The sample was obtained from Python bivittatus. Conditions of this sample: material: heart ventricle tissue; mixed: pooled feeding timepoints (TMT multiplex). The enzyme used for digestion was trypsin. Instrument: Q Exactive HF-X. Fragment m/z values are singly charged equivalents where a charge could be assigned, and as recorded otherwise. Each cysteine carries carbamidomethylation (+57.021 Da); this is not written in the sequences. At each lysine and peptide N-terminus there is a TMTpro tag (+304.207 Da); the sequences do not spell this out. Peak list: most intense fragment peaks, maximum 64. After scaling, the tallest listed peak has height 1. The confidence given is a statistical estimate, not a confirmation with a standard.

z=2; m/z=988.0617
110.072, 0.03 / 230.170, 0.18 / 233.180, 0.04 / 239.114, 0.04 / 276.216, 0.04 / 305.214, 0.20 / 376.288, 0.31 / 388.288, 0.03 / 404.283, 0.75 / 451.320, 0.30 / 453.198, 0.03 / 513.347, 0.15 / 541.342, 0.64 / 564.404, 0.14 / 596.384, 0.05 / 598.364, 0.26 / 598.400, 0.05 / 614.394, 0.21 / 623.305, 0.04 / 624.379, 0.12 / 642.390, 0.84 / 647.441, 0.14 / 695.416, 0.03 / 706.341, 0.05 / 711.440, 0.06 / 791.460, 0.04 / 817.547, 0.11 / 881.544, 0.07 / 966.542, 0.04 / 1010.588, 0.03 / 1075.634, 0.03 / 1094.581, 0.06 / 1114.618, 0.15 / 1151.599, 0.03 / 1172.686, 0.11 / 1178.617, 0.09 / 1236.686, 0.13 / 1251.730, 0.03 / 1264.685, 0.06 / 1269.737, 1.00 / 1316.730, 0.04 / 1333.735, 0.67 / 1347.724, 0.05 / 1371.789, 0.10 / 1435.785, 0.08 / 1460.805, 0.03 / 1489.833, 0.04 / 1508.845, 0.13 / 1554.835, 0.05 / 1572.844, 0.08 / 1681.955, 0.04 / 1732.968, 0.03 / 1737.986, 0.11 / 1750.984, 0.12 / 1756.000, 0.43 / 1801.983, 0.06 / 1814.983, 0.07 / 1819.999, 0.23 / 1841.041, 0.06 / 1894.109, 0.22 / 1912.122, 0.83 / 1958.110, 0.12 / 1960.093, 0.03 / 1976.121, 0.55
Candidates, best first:
#1 VHTPPEEGLM(ox)LK [99%]
Modified residues: oxidation on M10
Chemical formula: C76[13C]14H149N17[15N]4O25S
Precursor error: -0.9 ppm
Share of listed intensity explained: 59%
Bonds covered: 10 of 11
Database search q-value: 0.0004
Protein match: Protein-glutamine gamma-glutamyltransferase 2 (TGM2, A0A9F3QUC0)
Species: Python bivittatus
Neutral mass: 1974.109 Da
Fragment assignments:
451.320	y1 +K
564.404	y2 +L
711.440	y3 +M(ox)
881.544	y5 +GL
1010.588	y6 +E
1236.686	y8 +PE
1333.735	y9 +P
404.283	b1 +V
541.342	b2 +H
642.390	b3 +T
1094.581	b7
1151.599	b8 +G
1264.685	b9 +L
647.441	y3-CH4SO
817.547	y5-CH4SO
1075.634	y7-CH4SO
1172.686	y8-CH4SO
1269.737	y9-CH4SO
624.379	b3-H2O
1347.724	b10-CH4SO
1460.805	b11-CH4SO
376.288	a1
513.347	a2
614.394	a3
239.114	HT internal
453.198	PPEE internal
623.305	PPEEGL internal
110.072	imm(H)
305.214	intact tag